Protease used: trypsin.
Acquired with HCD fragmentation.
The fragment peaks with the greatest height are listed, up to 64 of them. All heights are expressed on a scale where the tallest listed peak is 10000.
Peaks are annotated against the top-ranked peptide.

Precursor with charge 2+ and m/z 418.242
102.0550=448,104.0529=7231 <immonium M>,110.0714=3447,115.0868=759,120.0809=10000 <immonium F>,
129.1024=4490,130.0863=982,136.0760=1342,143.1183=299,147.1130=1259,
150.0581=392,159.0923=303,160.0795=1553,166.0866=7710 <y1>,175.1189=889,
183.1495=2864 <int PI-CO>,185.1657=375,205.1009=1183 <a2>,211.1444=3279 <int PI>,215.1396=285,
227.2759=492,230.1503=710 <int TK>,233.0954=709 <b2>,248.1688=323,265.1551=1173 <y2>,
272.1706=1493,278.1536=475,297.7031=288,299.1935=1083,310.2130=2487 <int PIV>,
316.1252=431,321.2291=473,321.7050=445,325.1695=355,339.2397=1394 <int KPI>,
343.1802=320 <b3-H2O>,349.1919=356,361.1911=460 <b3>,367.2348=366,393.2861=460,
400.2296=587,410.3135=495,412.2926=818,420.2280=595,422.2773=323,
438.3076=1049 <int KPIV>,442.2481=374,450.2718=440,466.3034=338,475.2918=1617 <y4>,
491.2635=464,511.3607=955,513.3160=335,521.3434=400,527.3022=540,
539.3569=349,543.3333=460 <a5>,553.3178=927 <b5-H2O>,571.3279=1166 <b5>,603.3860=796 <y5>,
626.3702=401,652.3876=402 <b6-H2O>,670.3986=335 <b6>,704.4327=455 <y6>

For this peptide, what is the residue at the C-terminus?
F (phenylalanine).

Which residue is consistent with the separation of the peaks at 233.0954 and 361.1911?
The residue matching the gap of 128.0957 is lysine (K), residue mass 128.0950.

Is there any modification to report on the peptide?
Nope.

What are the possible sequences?
MTKPIVF (95%)

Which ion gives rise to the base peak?
m/z 120.0809 is immonium F: the immonium ion of phenylalanine.

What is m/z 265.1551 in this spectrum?
The ion at m/z 265.1551 is y2, corresponding to the last 2 residues (VF), charge 1+.